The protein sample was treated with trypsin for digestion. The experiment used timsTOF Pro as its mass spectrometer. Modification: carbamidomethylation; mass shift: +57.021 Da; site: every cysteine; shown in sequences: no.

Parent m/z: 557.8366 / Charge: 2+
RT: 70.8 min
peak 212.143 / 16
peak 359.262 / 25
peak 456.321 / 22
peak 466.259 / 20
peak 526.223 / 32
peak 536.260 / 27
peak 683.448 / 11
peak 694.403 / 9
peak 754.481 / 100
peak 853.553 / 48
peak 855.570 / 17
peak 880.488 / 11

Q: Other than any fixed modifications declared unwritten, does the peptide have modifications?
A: None.

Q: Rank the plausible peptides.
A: NFVANLPLVK 99%

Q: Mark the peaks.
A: 359.262 is y3 | 456.321 is y4 | 683.448 is y6 | 754.481 is y7 | 853.553 is y8